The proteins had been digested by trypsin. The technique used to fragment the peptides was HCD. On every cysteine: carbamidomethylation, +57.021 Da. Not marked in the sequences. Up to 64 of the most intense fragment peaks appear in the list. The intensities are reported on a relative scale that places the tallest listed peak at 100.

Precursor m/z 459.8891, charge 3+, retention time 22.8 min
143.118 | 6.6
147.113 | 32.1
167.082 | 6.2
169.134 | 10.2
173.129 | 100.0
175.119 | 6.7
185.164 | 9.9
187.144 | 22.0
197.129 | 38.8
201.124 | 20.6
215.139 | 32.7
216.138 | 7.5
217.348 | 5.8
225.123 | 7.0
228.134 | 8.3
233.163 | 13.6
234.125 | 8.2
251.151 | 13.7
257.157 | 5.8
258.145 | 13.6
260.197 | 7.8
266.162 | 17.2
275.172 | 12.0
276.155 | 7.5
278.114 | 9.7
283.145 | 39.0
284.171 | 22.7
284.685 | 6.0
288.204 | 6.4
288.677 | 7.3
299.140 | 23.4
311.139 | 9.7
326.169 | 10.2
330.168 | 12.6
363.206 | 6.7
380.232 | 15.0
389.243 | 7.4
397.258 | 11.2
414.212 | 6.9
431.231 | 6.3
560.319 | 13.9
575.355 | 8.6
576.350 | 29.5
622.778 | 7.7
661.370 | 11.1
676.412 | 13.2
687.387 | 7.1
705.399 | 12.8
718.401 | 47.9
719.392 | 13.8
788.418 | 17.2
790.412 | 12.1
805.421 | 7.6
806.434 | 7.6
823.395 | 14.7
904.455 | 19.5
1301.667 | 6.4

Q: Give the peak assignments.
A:
- 147.113: y(1)
- 284.171: y(2)
- 397.258: y(3)
- 560.319: y(4)
- 661.370: y(5)
- 790.412: y(6)
- 904.455: y(7)
- 311.139: b(2)
- 266.162: y(2)-H2O
- 380.232: y(3)-NH3
- 283.145: a(2)
- 414.212: int. YIH

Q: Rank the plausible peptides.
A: FYYNETYIHK
Certainty: 99%
Competing matches: -

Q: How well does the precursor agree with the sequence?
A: Calculated m/z: 459.8873; error: +3.9 ppm.

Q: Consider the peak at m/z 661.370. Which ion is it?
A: Assignment for m/z 661.370: y(5), i.e. the last 5 residues (TYIHK), charge 1+.

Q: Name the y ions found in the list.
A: y1, y2, y3, y4, y5, y6 and y7.